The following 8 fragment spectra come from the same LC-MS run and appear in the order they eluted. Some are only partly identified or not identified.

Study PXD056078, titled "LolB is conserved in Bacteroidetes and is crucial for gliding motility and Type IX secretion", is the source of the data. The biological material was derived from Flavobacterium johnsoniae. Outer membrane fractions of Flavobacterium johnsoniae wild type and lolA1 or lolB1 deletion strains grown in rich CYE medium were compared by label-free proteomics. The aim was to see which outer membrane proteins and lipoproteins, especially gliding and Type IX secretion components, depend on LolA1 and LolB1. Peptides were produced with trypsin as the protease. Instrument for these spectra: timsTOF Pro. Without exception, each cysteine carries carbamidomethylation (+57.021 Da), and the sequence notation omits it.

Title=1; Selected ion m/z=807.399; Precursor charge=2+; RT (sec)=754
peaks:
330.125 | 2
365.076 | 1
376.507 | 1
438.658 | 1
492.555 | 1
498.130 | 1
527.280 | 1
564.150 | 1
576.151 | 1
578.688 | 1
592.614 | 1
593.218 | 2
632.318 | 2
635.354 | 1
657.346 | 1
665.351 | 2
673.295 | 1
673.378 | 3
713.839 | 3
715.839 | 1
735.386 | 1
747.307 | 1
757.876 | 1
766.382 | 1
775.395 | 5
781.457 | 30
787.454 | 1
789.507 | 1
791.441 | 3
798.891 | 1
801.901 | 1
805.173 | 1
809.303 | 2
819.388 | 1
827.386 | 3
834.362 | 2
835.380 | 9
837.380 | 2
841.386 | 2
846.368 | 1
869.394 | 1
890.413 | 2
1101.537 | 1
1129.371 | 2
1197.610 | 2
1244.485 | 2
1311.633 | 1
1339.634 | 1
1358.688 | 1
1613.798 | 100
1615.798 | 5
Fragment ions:
y6 632.318
y12^2 665.351
precursor-17^2 798.891
b7 869.394
a11 1311.633
b11 1339.634
precursor 1613.798
Peptide call: M(+15.99)HKQEAQIVEEAGK
Certainty: 90%
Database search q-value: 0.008
Taxon: Flavobacterium johnsoniae
Observed mass: 1612.783 Da
Residues whose order the peaks leave open: M1-H2, K3-Q7, V9-E11, A12-K14

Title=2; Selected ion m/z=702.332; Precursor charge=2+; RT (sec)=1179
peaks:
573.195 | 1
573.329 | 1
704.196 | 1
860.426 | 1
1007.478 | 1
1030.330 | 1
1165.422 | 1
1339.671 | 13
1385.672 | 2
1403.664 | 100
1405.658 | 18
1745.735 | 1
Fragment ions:
b7 860.426
b8 1007.478
precursor 1403.664
Peptide call: AREQFEVM(+15.99)SYK
Certainty: 60%
Observed mass: 1402.649 Da

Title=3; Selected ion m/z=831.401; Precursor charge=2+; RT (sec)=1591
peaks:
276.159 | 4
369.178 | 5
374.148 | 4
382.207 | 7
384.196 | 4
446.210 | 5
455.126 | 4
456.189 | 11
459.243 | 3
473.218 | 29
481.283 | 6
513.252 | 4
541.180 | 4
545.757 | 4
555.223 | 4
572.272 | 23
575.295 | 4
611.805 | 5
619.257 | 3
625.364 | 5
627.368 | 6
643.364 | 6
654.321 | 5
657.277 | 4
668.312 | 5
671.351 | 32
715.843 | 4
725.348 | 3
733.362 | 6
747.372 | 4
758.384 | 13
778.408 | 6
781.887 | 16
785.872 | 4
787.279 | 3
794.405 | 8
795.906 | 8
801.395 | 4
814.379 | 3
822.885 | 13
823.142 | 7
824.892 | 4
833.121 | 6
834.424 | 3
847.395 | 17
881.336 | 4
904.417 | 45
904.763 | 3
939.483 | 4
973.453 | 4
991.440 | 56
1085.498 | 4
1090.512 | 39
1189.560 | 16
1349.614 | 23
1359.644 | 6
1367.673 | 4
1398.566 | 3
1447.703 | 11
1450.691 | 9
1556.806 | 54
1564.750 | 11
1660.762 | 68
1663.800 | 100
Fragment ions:
b4-17 456.189
b4 473.218
y10^2 545.757
b6-17 654.321
b6 671.351
y13-18^2 715.843
b7 758.384
precursor-17^2 822.885
y7 847.395
y8 904.417
y9 991.440
y10 1090.512
y11 1189.560
y12 1349.614
Peptide call: NVVCVVSGSNNDIER
Certainty: 90%
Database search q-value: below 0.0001
Taxon: Flavobacterium johnsoniae
Observed mass: 1660.787 Da
Residues whose order the peaks leave open: N1-V3, S9-R15

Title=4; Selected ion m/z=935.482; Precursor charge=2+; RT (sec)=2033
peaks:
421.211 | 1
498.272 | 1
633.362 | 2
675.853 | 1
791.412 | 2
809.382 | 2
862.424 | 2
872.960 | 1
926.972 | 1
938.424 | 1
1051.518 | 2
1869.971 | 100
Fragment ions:
b3 421.211
b5 633.362
y12^2 675.853
y7 809.382
b15^2 862.424
precursor-17^2 926.972
y8 938.424
y9 1051.518
precursor 1869.971
Peptide call: YKEVLSVLESATDKCK
Certainty: 90%
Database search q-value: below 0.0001
Observed mass: 1868.949 Da
Residues whose order the peaks leave open: Y1-E3, S6-V7, S10-C15

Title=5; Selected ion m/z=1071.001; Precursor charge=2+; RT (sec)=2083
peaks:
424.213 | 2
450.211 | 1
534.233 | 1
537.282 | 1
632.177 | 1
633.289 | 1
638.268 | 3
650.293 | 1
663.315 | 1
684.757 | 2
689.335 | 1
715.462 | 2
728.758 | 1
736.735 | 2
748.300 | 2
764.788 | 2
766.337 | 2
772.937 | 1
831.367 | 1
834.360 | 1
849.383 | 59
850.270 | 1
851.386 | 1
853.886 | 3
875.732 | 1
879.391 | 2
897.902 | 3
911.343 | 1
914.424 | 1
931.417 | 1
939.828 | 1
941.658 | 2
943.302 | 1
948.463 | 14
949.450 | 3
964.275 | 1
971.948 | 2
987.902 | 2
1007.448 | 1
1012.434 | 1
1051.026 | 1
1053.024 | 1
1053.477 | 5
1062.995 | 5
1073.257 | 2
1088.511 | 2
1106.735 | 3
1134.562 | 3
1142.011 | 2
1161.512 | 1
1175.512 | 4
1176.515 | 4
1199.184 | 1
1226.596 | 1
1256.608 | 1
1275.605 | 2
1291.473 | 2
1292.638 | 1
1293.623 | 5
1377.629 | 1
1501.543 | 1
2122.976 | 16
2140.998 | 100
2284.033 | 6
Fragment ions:
y4-17 534.233
b6-17 633.289
y7-18 831.367
y7 849.383
y15^2 853.886
b8 879.391
y8-17 931.417
y8 948.463
b9 1007.448
y10 1134.562
b11-17 1176.515
b12-17 1275.605
b12 1292.638
precursor 2140.998
Peptide call: LSFSNTDNQSVVPNSDFNR
Certainty: 90%
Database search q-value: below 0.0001
Observed mass: 2139.987 Da
Residues whose order the peaks leave open: L1-S4, N5-N8, S10-V11, P13-R19

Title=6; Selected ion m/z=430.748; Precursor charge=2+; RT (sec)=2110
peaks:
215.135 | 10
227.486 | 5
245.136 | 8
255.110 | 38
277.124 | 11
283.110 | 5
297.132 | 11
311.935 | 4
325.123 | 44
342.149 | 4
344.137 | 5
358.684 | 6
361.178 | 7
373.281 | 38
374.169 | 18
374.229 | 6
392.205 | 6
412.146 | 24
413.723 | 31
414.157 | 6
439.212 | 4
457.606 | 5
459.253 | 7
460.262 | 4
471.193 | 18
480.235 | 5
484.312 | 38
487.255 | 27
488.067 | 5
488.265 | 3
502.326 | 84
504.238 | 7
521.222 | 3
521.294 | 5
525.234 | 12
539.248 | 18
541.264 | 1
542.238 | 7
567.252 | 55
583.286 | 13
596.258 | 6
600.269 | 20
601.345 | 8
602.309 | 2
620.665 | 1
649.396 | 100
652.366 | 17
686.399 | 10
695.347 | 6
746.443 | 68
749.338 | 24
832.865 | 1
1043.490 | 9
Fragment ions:
b3-17 342.149
y3 373.281
int. PFE 374.169
b4-17 471.193
y4-18 484.312
int. PFEI 487.255
y4 502.326
b5-18 583.286
y5 649.396
y6 746.443
Peptide call: NPFEIIK
Certainty: 95%
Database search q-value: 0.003
Taxon: Flavobacterium johnsoniae
Observed mass: 859.481 Da
Residues whose order the peaks leave open: I5-K7

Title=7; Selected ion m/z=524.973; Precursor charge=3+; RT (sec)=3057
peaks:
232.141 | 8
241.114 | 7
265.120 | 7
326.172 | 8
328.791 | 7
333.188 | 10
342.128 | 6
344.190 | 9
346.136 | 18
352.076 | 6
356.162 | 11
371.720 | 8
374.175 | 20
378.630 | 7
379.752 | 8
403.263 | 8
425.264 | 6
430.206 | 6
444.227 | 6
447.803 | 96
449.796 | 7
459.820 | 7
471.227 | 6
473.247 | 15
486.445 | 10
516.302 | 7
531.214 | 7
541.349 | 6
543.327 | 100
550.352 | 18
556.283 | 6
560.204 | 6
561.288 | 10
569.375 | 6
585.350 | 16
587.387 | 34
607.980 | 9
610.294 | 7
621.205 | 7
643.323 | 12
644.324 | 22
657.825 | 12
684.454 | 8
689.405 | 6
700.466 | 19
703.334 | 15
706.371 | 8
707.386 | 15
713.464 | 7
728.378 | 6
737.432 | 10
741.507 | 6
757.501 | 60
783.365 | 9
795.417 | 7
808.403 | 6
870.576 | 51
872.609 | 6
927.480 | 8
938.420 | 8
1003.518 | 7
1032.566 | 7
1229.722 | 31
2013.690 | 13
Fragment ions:
b3-18 326.172
int. ELM-18 356.162
int. ELM 374.175
y3 403.263
y5 587.387
y6 700.466
b6 703.334
y7 757.501
y8 870.576
y11 1229.722
Peptide call: TELMEVIGLALQKK
Certainty: 90%
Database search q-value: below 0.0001
Taxon: Flavobacterium johnsoniae
Observed mass: 1571.897 Da
Residues whose order the peaks leave open: T1-L3, M4-V6, A10-L11, Q12-K14

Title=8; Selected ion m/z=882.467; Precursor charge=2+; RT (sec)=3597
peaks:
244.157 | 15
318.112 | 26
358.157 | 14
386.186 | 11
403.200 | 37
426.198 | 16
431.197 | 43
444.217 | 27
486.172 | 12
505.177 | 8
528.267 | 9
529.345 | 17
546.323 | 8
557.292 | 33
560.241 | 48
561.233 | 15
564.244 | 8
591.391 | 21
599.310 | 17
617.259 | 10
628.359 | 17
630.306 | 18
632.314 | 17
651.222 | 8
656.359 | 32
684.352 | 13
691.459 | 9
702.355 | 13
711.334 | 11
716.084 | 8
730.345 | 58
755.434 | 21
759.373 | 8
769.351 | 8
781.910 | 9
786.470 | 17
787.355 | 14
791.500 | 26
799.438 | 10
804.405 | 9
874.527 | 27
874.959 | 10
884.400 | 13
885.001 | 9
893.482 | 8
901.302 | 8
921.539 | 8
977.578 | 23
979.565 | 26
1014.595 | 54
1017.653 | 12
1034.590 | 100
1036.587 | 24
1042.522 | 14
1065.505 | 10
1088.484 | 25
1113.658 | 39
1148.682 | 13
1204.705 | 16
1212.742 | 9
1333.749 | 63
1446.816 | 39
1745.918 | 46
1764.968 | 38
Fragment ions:
b3 318.112
a4 403.200
b4 431.197
b5 560.241
y5 591.391
b6 617.259
a7 702.355
b7 730.345
a8 759.373
b8-18 769.351
b8 787.355
y7 791.500
y9 977.578
y10 1034.590
y12 1204.705
y13 1333.749
y14 1446.816
Peptide call: AMDIEGLGGETVALLFK
Certainty: 99%
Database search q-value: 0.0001
Taxon: Flavobacterium johnsoniae
Observed mass: 1762.919 Da
Residues whose order the peaks leave open: A1-D3, G9-E10, T11-V12, A13-K17